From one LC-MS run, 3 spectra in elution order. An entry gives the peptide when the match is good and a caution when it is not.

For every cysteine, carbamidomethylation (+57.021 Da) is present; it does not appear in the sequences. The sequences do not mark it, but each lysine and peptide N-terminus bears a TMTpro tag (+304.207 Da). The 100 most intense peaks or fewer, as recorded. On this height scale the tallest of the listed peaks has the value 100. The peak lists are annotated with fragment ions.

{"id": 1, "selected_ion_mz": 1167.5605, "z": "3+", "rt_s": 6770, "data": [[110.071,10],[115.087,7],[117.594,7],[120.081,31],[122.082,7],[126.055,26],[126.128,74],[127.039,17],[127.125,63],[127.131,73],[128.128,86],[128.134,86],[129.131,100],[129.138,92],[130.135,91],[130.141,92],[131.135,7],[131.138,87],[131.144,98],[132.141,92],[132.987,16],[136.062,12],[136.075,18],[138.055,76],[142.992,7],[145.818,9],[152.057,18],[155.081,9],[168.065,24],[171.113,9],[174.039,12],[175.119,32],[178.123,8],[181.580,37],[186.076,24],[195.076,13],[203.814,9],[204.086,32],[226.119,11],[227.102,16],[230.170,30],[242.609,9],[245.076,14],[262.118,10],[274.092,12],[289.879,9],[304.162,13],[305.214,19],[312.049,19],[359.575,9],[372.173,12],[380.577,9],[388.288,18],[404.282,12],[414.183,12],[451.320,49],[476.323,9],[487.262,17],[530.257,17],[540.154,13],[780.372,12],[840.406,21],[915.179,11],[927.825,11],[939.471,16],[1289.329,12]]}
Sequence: no confident match
Measured neutral mass: 3499.660 Da

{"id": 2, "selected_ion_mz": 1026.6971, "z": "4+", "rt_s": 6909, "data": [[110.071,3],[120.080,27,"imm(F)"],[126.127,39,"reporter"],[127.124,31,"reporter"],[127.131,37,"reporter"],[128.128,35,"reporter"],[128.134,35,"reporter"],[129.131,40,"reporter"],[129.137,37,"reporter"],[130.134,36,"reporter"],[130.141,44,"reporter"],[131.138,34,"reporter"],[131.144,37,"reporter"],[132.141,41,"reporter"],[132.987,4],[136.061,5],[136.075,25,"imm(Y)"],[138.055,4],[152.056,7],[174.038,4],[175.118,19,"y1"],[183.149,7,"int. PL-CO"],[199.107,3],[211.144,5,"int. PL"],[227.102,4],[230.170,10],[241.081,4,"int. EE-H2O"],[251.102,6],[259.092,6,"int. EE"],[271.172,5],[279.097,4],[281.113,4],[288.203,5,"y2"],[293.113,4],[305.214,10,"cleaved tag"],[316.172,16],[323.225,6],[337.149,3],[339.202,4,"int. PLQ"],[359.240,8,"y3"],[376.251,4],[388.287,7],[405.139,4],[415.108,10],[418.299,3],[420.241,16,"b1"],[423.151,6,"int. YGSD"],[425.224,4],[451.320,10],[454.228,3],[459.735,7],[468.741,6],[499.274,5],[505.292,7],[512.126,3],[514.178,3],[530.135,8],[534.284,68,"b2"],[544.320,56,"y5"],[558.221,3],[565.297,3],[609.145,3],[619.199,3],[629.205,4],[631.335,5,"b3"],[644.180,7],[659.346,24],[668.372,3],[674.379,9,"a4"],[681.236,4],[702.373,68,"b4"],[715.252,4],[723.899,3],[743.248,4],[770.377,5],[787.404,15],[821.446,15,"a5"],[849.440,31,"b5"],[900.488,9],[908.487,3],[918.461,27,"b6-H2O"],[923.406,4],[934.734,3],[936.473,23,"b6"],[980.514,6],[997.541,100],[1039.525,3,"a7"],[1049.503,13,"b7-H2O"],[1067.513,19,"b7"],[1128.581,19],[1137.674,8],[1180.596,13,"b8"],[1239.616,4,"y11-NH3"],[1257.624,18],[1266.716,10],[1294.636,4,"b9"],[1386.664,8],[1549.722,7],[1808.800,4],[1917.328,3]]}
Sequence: DNPAFSMLNDSDDDVIYGSDY[Phospho]EEMPLQNGQAIR
Reliability: weak, 40%
Competing matches: DNPAFSMLNDSDDDVIY[Phospho]GSDYEEMPLQNGQAIR [very weak, 20%]; DNPAFSMLNDS[Phospho]DDDVIYGSDYEEMPLQNGQAIR [very weak, 15%]; DNPAFSMLNDSDDDVIYGS[Phospho]DYEEMPLQNGQAIR [very weak, 15%]
The fragments leave the site open.
Measured neutral mass: 4102.759 Da

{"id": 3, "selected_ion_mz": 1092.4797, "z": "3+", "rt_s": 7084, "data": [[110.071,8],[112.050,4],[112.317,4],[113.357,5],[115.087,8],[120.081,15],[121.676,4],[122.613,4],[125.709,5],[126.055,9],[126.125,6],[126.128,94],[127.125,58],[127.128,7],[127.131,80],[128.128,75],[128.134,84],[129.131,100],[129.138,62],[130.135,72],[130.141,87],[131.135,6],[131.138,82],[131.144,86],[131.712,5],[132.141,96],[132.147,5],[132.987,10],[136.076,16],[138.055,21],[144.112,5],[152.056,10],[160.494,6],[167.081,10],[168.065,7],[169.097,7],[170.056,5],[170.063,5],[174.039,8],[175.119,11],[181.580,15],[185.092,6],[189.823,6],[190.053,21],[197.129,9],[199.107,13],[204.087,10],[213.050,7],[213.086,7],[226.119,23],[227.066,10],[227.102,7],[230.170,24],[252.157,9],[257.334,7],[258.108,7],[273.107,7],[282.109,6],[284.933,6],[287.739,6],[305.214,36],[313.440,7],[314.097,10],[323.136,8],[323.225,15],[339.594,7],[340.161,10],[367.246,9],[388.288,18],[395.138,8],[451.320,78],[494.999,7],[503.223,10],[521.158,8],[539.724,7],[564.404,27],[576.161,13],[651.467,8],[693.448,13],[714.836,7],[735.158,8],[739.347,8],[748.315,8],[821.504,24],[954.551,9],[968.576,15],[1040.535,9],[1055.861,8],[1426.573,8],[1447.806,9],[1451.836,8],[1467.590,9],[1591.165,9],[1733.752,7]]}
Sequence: not identified
Measured neutral mass: 3274.417 Da

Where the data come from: Derived from Mus musculus. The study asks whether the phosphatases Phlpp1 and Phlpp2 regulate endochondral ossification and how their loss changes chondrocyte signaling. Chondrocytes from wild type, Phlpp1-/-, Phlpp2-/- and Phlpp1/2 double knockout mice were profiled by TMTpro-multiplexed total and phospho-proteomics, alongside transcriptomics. Recorded for this sample: material: chondrocytes; extract: phosphopeptide enriched (Fe-NTA); fraction: 09. Digest: trypsin. The instrument in this experiment was Orbitrap Fusion Lumos.